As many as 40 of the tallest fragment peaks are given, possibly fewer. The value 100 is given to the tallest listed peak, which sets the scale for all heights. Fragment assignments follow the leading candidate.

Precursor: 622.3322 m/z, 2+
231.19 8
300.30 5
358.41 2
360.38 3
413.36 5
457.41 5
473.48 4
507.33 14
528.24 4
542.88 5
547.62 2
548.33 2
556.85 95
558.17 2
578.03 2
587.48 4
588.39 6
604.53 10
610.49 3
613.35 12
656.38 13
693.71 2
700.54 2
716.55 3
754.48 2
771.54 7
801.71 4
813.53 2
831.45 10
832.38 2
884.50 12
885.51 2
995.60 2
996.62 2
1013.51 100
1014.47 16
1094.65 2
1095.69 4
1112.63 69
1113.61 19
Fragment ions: b8 (1013.51); b9 (1112.63); b8 13C (1014.47); b5 (656.38); precursor-H2O^2+ (613.35); b7 (884.50); y7 (831.45); y2 (231.19); b6 (771.54); y5 (588.39); b3 (413.36); b2 (300.30); y4 (473.48); b9-NH3 (1095.69); b4 (528.24); y6 (716.55); y3 (360.38); b8-NH3 (996.62); y7-H2O (813.53); b8-H2O (995.60); b6-NH3 (754.48); b7 13C (885.51); y7 13C (832.38); b9-H2O (1094.65)
Matches: {"LWIDQDLEVI": "near certain, 99%"}
Chemical formula: C58H90N12O18
Monoisotopic mass: 1242.6496 Da
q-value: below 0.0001
Precursor neutral mass: 1242.650 Da
Residues whose order the peaks leave open: L1-W2

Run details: Organisms in this study: Bathymodiolus thermophilus and Bathymodiolus azoricus. Experimental condition: material: gill tissue. Peptides were produced with trypsin as the protease. Low-resolution MS/MS; allow 0.5 m/z on fragment masses.